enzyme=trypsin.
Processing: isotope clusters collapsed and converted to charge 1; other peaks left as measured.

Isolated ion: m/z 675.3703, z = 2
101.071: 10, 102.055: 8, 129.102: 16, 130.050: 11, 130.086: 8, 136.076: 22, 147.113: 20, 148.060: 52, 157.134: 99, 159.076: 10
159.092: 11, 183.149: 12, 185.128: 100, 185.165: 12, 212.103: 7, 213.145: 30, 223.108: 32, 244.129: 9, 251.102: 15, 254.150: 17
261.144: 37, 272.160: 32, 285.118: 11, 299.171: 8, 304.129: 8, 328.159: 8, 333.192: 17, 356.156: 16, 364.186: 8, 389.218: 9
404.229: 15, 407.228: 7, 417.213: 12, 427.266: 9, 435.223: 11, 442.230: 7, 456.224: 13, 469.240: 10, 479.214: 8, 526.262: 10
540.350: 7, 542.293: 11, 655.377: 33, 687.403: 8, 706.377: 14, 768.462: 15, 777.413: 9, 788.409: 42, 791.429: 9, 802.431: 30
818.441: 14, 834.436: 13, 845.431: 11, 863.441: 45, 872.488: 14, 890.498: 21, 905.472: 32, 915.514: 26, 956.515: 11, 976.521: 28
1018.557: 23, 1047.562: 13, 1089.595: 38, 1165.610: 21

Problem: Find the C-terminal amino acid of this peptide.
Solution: E, glutamate.

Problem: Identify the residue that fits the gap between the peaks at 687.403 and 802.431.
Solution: A residue mass of 115.027, that of aspartate (D), matches the observed gap of 115.028.

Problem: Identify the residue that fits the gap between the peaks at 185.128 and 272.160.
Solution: A gap of 87.032 fits serine (S), residue mass 87.032.

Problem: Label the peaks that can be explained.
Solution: y1+ +E 148.060, y2+ +L 261.144, y6+ 687.403, y7+ +D 802.431, y8+ +L 915.514, y10+ +SY 1165.610, b2+ +LA 185.128, b3+ +S 272.160, b4+ +Y 435.223, b7+ +LDK 791.429, b8+ +V 890.498, b9+ +Q 1018.557, b10+ +A 1089.595, y1-H2O+ 130.050, y4-H2O+ 442.230, b3-H2O+ 254.150, b4-H2O+ 417.213, b8-H2O+ 872.488, a2+ 157.134, a4+ 407.228, int. AS 159.076, int. SY-CO 223.108, int. DK 244.129, int. SY 251.102, int. VQA 299.171, int. SYL 364.186, int. KVQA 427.266, int. SYLD 479.214, immonium Q 101.071, immonium E 102.055, immonium Y 136.076

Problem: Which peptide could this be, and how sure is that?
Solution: LASYLDKVQALE
Estimated confidence: confident
Could also be: n/a

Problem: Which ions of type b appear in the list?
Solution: b2, b3, b4, b7, b8, b9 and b10.

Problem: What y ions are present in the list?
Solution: y1, y2, y6, y7, y8 and y10.

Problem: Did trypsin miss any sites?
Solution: 1; cleavage was missed after K7.

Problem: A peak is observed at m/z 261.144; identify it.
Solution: m/z: 261.144 | Ion: y2+ | Description: the last 2 residues (LE), charge 1+